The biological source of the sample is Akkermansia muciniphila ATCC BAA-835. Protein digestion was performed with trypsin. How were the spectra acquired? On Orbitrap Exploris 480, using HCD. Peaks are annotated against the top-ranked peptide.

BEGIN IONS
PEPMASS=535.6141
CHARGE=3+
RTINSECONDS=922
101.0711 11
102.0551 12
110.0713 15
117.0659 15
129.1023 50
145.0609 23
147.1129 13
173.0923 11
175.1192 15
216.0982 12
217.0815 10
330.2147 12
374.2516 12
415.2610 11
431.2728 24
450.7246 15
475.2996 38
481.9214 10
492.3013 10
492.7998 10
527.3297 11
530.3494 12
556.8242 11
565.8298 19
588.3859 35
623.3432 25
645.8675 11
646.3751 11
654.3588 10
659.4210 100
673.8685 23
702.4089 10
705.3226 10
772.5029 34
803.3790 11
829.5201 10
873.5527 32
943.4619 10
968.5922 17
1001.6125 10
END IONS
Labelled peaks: y1 175.1192, y3 374.2516, y4 475.2996, y5 588.3859, y6 659.4210, y6²⁺ 330.2147, y7 772.5029, y8 873.5527, y9 1001.6125, y10²⁺ 565.8298, y11²⁺ 623.3432, y12²⁺ 673.8685, b2 145.0609, y9-H2O²⁺ 492.3013, y9-NH3²⁺ 492.7998, y10-H2O²⁺ 556.8242, a2 117.0659, internal-NT 216.0982, internal-TD 217.0815, immonium Q 101.0711, immonium E 102.0551
Possible sequences:
1) SGNTDEQTIALTKAR [0.99]
Mods: none; Molecular formula: C65H113N21O26; Theoretical neutral mass: 1603.8166 Da; Matched intensity: 63%; Backbone bonds with an ion: 12 of 14; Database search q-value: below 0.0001; Protein match: Bifunctional chorismate mutase/prephenate dehydratase (Amuc_0009, B2UL67); Measured neutral mass: 1603.820 Da